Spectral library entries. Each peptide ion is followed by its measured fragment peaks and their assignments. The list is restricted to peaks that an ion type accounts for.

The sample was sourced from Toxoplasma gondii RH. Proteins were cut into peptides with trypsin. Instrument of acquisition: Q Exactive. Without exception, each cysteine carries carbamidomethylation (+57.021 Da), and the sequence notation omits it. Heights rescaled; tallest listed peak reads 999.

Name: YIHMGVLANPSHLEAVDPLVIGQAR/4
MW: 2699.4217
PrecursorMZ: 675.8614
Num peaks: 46
110.071 114 imm(H)
171.112 31 AV internal
175.119 113 y1
183.149 119 PL-CO internal
185.092 52 PS internal
185.165 87 VL-CO internal
186.087 33 AN internal
211.143 79 PL internal
213.160 40 VL internal
229.128 26 y2-NH3
246.155 29 y2
249.159 28 a2
269.106 33 HM internal
272.663 71 y5 2+
299.171 26 LAN internal
310.212 38 PLV internal
322.197 31 y6 2+
326.170 40 DPL internal
374.213 62 y3
396.199 29 b3-H2O
414.212 235 b3
427.264 55 y8 2+
431.235 859 y4
527.291 36 y5-NH3
544.319 999 y5
545.252 46 b4
602.276 40 b5
643.387 609 y6
660.829 32 b12 2+
673.342 27 a6
701.341 101 b6
717.369 64 b13 2+
756.471 71 y7
781.889 172 b14 2+
808.902 27 b15-NH3 2+
814.424 81 b7
817.409 307 b15 2+
853.530 62 y8
866.942 122 b16 2+
885.462 71 b8
915.451 58 b17-H2O 2+
915.952 74 b17-NH3 2+
924.456 770 b17 2+
972.983 101 b18 2+
999.508 75 b9
1029.531 72 b19 2+
Estimated confidence: 99%

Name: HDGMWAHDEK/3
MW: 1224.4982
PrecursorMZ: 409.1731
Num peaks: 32
102.055 19 imm(E)
104.053 90 imm(M)
110.071 999 imm(H)
129.102 281 y1-H2O
130.086 116 y1-NH3
147.113 140 y1
159.092 476 imm(W)
181.108 57 AH-CO internal
187.086 27 y3-H2O 2+
209.103 56 AH internal
253.093 466 b2
258.144 233 y2-H2O
264.624 73 y4 2+
276.155 152 y2
292.103 51 b3-H2O
310.116 131 b3
324.130 64 AHD internal
364.125 49 HDE-H2O internal
382.136 26 HDE internal
391.180 101 y3
413.158 136 a4
418.169 26 b7 2+
441.155 216 b4
453.173 24 AHDE internal
475.682 307 b8 2+
528.239 172 y4
540.205 24 b9 2+
599.279 127 y5
627.235 81 b5
670.271 23 a6
698.267 173 b6
785.354 71 y6
Estimated confidence: 99%